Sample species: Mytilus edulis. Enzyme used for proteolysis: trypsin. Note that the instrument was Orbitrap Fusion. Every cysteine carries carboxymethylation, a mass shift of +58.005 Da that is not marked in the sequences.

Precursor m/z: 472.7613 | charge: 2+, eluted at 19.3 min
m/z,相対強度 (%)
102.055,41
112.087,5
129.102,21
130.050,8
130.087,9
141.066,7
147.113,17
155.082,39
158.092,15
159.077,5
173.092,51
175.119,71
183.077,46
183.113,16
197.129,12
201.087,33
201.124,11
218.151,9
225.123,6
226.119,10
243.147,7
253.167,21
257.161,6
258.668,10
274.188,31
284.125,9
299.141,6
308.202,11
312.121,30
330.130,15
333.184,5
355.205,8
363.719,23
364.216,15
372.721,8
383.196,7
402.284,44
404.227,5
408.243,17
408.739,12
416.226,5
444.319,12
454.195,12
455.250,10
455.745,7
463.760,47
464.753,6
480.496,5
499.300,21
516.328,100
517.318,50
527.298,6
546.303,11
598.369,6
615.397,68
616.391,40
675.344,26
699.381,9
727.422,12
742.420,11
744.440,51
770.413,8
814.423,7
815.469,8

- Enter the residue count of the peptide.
  8 residues in total.

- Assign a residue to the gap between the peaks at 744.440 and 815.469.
  The distance between the peaks is 71.029, which fits the residue mass of alanine (A), 71.037.

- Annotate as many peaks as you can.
  - 102.055: a1
- 112.087: imm. R-NH3
- 158.092: y1-NH3
- 173.092: a2
- 175.119: y1
- 183.077: b2-H2O
- 201.087: b2
- 243.147: int(NK)
- 257.161: y2-NH3
- 258.668: y4(2+)
- 274.188: y2
- 308.202: y5(2+)
- 312.121: b3-H2O
- 330.130: b3
- 363.719: y6-H2O(2+)
- 372.721: y6(2+)
- 402.284: y3
- 408.243: y7(2+)
- 463.760: prec-H2O(2+)
- 499.300: y4-NH3
- 516.328: y4
- 598.369: y5-NH3
- 615.397: y5
- 727.422: y6-NH3
- 744.440: y6
- 770.413: b7
- 815.469: y7

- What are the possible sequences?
  EAEVNKVR (very strong, 99%)

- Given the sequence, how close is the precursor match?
  Against the calculated m/z of 472.7616, the error is -0.7 ppm.

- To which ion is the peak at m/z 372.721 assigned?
  The ion y6(2+) gives the peak at m/z 372.721; it corresponds to the last 6 residues (EVNKVR), charge 2+.

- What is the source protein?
  Paramyosin (MEDL_24660, A0A8S3RM96), residues 94 to 101.